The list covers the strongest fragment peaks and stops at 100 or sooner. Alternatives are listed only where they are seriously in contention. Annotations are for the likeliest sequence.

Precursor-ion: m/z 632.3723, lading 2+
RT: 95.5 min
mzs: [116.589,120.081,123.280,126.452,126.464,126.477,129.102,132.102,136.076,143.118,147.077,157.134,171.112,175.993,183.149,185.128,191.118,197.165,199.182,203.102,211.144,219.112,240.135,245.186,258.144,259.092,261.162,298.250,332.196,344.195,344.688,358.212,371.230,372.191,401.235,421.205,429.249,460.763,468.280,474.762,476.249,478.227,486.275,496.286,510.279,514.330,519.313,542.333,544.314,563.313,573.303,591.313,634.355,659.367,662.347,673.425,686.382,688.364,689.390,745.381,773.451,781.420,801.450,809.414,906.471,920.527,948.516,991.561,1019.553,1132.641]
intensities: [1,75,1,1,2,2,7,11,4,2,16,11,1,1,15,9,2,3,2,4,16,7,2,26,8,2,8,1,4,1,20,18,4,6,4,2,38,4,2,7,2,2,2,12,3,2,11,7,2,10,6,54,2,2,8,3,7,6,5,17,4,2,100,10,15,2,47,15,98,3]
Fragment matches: 120.081 imm F, 132.102 y1, 136.076 imm Y, 143.118 int(GI-CO), 157.134 int(AI-CO), 171.112 int(GI), 183.149 int(IP-CO), 185.128 int(AI), 191.118 int(FA-CO), 211.144 int(IP), 219.112 int(FA), 240.135 b2-H2O, 245.186 y2, 258.144 b2, 332.196 int(IFA), 344.688 b6++, 358.212 int(PIF), 421.205 b3, 429.249 int(PIFA), 474.762 b8++, 478.227 b4, 510.279 b9++, 542.333 int(PIFAI), 573.303 b5-H2O, 591.313 b5, 673.425 y6, 688.364 b6, 773.451 a7, 801.450 b7, 920.527 a8, 948.516 b8, 991.561 a9, 1019.553 b9, 1132.641 b10
Call: KEYGIPIFAIL [almost certain, 99%]
Modified residues: none; Formula: C63H98N12O15; Matched intensity: 78%; Protein: Orotate phosphoribosyltransferase (SMACR_01699, A0A8S9A5H5); Precursor neutral mass: 1262.730 Da; Specificity: one end was not made by the enzyme; Residues whose order the peaks leave open: K1-E2

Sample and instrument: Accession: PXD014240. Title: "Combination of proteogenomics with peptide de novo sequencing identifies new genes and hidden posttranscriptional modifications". Derived from Sordaria macrospora. Protein digestion was performed with trypsin.